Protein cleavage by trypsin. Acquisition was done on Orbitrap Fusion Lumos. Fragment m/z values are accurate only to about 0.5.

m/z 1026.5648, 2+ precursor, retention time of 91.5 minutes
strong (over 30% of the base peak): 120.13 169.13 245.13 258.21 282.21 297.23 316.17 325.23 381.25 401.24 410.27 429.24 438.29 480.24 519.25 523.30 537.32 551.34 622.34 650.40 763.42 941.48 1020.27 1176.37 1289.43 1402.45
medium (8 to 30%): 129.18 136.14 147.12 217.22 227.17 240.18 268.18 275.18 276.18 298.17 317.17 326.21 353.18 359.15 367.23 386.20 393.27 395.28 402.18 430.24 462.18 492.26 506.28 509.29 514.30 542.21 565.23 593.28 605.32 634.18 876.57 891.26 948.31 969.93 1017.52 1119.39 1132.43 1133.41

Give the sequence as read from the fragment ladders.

At charge 2+, a precursor m/z of 1026.5648 gives a neutral mass of 2051.115 Da.

From a start of water plus a proton (19.018), the y ions read from the C-terminal end:
y1 147.12: +128.10 = K/Q
y2 275.18: +128.06 = K/Q
y4 519.25: +244.07 = a gap consistent with D + E, or F + P, or L/I + M, or M(+15.99) + P
y5 634.18: +114.93 = D
y7 891.26: +257.08 = a gap consistent with A + W, or C(+57.02) + P, or E + K/Q, or R + T
y8 1020.27: +129.01 = E
y9 1119.39: +99.12 = V
y10 1176.37: +56.98 = G
y11 1289.43: +113.06 = L/I
y12 1402.45: +113.02 = L/I
Gap between the last y ion and the whole peptide (MH+): 649.67 = a stretch that the mass alone does not identify

Reading the b ions from the N-terminus, with a proton (1.007) as the start:
b? 268.18: +267.17 = a stretch that the mass alone does not identify
b? 325.23: +57.05 = G
b? 438.29: +113.06 = L/I
b? 551.34: +113.05 = L/I
b? 650.40: +99.06 = V
b? 876.57: +226.17 = a gap consistent with E + P, or L/I + L/I

The steps fix [267.17 Da]GLLVLLGVE[257.08 Da]D[244.07 Da](K/Q)(K/Q), where a mass stands for residues that they leave open. L = Leu or Ile.

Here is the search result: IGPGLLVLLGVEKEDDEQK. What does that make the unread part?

- IGP: calculated 267.158, observed 267.17
- KE: calculated 257.138, observed 257.08
- DE: calculated 244.070, observed 244.07
Its calculated mass is 2051.115 Da, and the precursor gives 2051.115.

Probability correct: 0.99
Explained peaks:
mz,ion
129.18,y1-H2O
147.12,y1
240.18,a3
268.18,b3
275.18,y2
325.23,b4
386.20,y3-H2O
410.27,a5
438.29,b5
519.25,y4
523.30,a6
551.34,b6
634.18,y5
650.40,b7
763.42,b8 or y6
876.57,b9
891.26,y7
941.48,y17++
969.93,y18++
1017.52,precursor-H2O++
1020.27,y8
1119.39,y9
1176.37,y10
1289.43,y11
1402.45,y12